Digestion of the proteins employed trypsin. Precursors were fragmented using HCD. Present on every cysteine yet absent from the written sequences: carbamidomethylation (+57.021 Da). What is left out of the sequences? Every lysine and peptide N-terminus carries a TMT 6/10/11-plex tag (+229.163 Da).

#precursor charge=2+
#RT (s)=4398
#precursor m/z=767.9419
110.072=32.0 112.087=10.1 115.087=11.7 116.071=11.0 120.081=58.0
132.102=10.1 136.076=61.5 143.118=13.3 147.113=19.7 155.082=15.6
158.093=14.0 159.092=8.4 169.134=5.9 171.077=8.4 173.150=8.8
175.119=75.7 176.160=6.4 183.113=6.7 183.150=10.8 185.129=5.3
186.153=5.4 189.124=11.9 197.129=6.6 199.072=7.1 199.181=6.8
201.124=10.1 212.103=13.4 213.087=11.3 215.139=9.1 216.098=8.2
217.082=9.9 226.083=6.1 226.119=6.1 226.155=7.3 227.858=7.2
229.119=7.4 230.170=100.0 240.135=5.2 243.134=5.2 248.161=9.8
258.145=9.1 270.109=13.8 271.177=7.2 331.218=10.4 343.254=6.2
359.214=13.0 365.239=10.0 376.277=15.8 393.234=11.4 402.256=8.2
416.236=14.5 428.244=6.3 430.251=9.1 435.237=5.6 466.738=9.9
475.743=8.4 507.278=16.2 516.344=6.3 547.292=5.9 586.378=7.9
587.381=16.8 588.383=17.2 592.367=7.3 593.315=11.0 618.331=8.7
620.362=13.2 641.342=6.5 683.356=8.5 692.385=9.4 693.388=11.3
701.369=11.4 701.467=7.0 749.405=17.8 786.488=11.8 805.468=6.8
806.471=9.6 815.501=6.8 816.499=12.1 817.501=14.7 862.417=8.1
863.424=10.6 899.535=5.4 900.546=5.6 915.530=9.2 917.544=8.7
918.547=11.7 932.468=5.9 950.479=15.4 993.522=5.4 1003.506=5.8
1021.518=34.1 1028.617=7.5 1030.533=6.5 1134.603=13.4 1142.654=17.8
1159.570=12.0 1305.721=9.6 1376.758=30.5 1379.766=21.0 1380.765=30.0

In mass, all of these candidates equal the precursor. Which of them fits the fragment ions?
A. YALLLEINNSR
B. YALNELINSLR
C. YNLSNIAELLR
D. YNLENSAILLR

The answer is YNLENSAILLR, option D. Matched b and y ions stand at 3 for A, 3 for B, 8 for C and 12 for D.

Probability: 0.99
Labelled peaks: 112.087 = Imm-R-NH3, 136.076 = Imm-Y, 158.093 = y1-NH3, 175.119 = y1, 230.170 = intact tag, 271.177 = y2-NH3, 365.239 = a1, 393.234 = b1, 507.278 = b2, 592.367 = a3, 620.362 = b3, 749.405 = b4, 786.488 = y7, 915.530 = y8, 932.468 = b6-H2O, 950.479 = b6, 993.522 = a7, 1003.506 = b7-H2O, 1021.518 = b7, 1028.617 = y9, 1134.603 = b8, 1142.654 = y10